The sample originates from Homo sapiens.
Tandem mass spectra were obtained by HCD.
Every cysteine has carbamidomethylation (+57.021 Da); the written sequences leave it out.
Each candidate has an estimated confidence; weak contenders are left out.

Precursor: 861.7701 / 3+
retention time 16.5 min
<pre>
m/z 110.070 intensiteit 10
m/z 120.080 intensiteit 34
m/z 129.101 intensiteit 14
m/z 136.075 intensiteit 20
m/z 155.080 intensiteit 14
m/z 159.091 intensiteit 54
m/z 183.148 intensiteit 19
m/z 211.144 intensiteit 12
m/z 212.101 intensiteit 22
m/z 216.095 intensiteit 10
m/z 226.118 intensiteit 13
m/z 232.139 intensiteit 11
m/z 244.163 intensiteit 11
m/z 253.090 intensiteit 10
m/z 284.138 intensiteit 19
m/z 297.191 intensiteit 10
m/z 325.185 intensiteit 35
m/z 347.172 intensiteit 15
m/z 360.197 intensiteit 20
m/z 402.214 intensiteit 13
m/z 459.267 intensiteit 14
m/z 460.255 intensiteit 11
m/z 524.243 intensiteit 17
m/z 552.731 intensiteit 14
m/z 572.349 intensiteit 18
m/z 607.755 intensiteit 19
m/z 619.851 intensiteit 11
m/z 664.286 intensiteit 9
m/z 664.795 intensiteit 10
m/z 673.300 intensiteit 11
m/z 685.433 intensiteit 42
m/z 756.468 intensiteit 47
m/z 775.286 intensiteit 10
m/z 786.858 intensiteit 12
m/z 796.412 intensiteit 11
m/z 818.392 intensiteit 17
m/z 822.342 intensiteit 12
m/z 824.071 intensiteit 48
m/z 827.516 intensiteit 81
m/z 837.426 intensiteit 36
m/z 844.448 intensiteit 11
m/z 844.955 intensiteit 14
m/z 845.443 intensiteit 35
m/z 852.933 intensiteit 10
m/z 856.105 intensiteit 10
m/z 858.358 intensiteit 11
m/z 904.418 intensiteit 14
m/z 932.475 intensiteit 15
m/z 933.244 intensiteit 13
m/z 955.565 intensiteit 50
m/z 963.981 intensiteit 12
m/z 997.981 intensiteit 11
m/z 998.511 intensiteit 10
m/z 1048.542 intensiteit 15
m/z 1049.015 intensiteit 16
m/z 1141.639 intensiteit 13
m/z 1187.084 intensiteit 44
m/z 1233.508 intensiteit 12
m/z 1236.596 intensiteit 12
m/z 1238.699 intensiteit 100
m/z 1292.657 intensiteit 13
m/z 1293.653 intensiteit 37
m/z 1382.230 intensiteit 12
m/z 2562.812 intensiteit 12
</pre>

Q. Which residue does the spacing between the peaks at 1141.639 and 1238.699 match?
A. The spacing of 97.060 matches proline (P), whose residue mass is 97.053.

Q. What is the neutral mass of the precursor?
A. 2582.288 Da, obtained as 3 × (m/z − 1.00728).

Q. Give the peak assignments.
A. y2 +GR 232.139; y3 +Q 360.197; y4 +V 459.267; y5 +L 572.349; y6 +L 685.433; y7 +A 756.468; y8 +A 827.516; y9 +Q 955.565; y10 +W 1141.639; y11 +P 1238.699; y11^2+ 619.851; y15^2+ 844.448; y18^2+ +TCF 1048.542; y21^2+ +GGY 1187.084; y22^3+ +P 824.071; b2 +LP 211.144; b4 +GG 325.185; b12^2+ 673.300; b12-H2O^2+ 664.286; b12-NH3^2+ 664.795; a2 183.148; a4 297.191; parent-NH3^3+ 856.105; internal-PG 155.080; internal-PGG 212.101; internal-QP 226.118; internal-PW 284.138; imm H 110.070; imm F 120.080; imm Y 136.075; imm W 159.091; y15^2+ isotope 844.955

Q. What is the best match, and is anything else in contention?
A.
#1 LPGGYTCFPHSQPWQAALLVQGR	very high